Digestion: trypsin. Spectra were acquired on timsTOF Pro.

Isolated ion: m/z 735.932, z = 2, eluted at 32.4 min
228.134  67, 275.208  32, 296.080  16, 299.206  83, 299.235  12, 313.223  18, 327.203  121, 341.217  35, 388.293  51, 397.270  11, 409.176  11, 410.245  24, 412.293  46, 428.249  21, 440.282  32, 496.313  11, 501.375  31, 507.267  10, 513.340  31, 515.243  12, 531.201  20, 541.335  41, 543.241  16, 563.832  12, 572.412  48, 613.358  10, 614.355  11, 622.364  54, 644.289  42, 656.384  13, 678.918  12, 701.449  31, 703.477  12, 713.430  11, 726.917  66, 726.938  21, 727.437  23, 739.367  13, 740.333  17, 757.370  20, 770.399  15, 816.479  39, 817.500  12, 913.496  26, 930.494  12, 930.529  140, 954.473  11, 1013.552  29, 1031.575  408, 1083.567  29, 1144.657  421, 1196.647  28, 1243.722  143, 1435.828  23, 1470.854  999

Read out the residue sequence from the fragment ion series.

The precursor has m/z 735.932 and charge 2+, which gives a neutral mass of 1469.849 Da.

y series (read from the C-terminus; start 19.018, water plus a proton):
y2 275.208: +256.190 = perhaps K + K
y3 388.293: +113.085 = L/I
y4 501.375: +113.082 = L/I
y5 572.412: +71.037 = A
y6 701.449: +129.037 = E
y7 816.479: +115.030 = D
y8 930.529: +114.050 = N
y9 1031.575: +101.046 = T
y10 1144.657: +113.082 = L/I
y11 1243.722: +99.065 = V
Step from the final y ion to the whole peptide (MH+): 227.13 = a gap that may be A + R, or L/I + N, or Q + V (this step gives no order)

The b-ion series, read from the N-terminus, with a start of 1.007 (one proton):
b ion 228.134: +227.127 = a gap that may be A + R, or L/I + N, or Q + V (this step gives no order)
b ion 327.203: +99.069 = V
b ion 440.282: +113.079 = L/I
b ion 541.335: +101.053 = T
b ion 770.399: +229.064 = a gap that may be D + N (this step gives no order)
b ion 1083.567: +313.168 = unidentified residues
b ion 1196.647: +113.080 = L/I
MH+ minus water minus the last b ion: 256.20 = perhaps K + K

Sequence with mass gaps: [gap 227.127]VLTNDEALL[gap 256.190]. I and L are not distinguished.

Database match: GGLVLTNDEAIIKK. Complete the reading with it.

The gap of 227.127 is GGL, calculated 227.127.
The gap of 256.190 is KK, calculated 256.190.
Peptide mass: 1469.845 Da (calculated).

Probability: 99%
Labelled peaks:
- y2, 275.208
- y3, 388.293
- y4, 501.375
- y5, 572.412
- y6, 701.449
- y7, 816.479
- y8, 930.529
- y9, 1031.575
- y10, 1144.657
- y11, 1243.722
- y11²⁺, 622.364
- y12²⁺, 678.918
- b3, 228.134
- b4, 327.203
- b5, 440.282
- b6, 541.335
- b8, 770.399
- b11, 1083.567
- b12, 1196.647
- y8-NH3, 913.496
- y9-H2O, 1013.552
- y10-H2O²⁺, 563.832
- y11-H2O²⁺, 613.358
- a4, 299.206
- a5, 412.293
- a6, 513.340
- p-H2O²⁺, 726.917
- p, 1470.854
- int VLTN, 428.249